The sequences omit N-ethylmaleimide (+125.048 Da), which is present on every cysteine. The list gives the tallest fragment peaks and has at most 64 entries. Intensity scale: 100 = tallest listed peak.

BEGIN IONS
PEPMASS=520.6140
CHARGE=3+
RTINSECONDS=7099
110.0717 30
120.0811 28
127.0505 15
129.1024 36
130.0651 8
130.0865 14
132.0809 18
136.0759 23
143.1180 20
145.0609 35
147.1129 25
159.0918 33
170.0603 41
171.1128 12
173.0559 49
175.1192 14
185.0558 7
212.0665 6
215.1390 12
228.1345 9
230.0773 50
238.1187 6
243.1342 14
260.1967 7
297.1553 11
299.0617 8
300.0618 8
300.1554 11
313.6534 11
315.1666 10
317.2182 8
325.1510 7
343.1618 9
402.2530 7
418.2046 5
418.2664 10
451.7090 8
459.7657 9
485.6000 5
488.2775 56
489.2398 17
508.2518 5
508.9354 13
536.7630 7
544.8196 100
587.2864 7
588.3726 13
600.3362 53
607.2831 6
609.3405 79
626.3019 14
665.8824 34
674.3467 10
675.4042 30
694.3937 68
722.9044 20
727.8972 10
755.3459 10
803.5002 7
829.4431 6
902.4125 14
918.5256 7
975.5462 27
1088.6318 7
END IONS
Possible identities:
#1 DGGLELGDKSGLTGIK - 99%
PTMs: none | Monoisotopic mass: 1558.8203 Da | Intensity explained: 68% | Cleavages seen: 14 of 15 | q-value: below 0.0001
Fragment ions: y11^2 (544.8196); y12^2 (609.3405); y14^2 (694.3937); y10^2 (488.2775); y12-H2O^2 (600.3362); b3 (230.0773); b2 (173.0559); y1-H2O (129.1024); a2 (145.0609); y13^2 (665.8824); y7 (675.4042); y10 (975.5462); y1 (147.1129); internal-GL-CO (143.1180); y15^2 (722.9044); internal-LE (243.1342); y1-NH3 (130.0865); y6 (588.3726); internal-GL (171.1128); internal-LT (215.1390); internal-GLE (300.1554); a4 (315.1666); y4 (418.2664); b4 (343.1618); internal-GGL (228.1345); y9^2 (459.7657); y3 (317.2182); y2 (260.1967); y9 (918.5256); y11 (1088.6318); y8 (803.5002); y8^2 (402.2530); b4-H2O (325.1510); b3-H2O (212.0665)

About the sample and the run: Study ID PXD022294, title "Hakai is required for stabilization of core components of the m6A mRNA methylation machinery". Species sampled: Drosophila melanogaster. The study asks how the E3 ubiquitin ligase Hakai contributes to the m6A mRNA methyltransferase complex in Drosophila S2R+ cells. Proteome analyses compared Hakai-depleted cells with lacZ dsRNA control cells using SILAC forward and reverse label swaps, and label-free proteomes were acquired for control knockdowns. Sample conditions: strain: S2R+; material: cells; genotype: control knockdown (lacZ dsRNA). Digestion: trypsin. Mass spectrometer Q Exactive Plus, fragmentation HCD.